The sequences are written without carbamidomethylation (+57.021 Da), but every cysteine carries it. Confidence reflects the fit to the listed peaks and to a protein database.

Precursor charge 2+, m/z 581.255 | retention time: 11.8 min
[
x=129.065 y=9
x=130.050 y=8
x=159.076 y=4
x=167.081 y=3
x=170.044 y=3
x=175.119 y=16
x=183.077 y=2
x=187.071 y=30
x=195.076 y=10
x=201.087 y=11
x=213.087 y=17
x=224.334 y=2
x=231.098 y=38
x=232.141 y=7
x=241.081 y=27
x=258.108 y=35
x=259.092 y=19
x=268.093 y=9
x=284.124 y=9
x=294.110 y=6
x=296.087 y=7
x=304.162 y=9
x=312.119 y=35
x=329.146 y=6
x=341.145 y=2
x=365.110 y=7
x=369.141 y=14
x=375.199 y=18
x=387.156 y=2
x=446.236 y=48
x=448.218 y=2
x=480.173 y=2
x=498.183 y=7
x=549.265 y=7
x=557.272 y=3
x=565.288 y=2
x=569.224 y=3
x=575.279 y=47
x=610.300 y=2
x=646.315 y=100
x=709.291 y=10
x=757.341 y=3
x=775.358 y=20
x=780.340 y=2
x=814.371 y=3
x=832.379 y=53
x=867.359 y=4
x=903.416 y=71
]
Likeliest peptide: EEAGEAEAAER
Chance of being right: 0.99
Molecular formula: C45H72N14O22; Calculated monoisotopic mass: 1160.4946 Da; Matched intensity: 84%; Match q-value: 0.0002; From protein: Cystin 1 (CYS1, A0A8P0PGC7)
Peak assignments: [(175.119, "y(1)"), (304.162, "y(2)"), (375.199, "y(3)"), (446.236, "y(4)"), (575.279, "y(5)"), (646.315, "y(6)"), (775.358, "y(7)"), (832.379, "y(8)"), (903.416, "y(9)"), (259.092, "b(2)"), (387.156, "b(4)"), (557.272, "y(5)-H2O"), (757.341, "y(7)-H2O"), (814.371, "y(8)-H2O"), (241.081, "b(2)-H2O"), (312.119, "b(3)-H2O"), (369.141, "b(4)-H2O"), (498.183, "b(5)-H2O"), (569.224, "b(6)-H2O"), (231.098, "a(2)"), (129.065, "internal AG"), (159.076, "internal GE-CO"), (183.077, "internal EA-H2O"), (187.071, "internal GE"), (201.087, "internal EA"), (258.108, "internal EAG"), (329.146, "internal AGEA")]

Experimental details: The biological source of the sample is Canis lupus familiaris. Experimental condition: strain: MDCK; material: small extracellular vesicles (100,000 g pellet) from conditioned medium; medium: culture medium without fetal bovine serum. Proteolysis was carried out with trypsin. MS used: Q Exactive.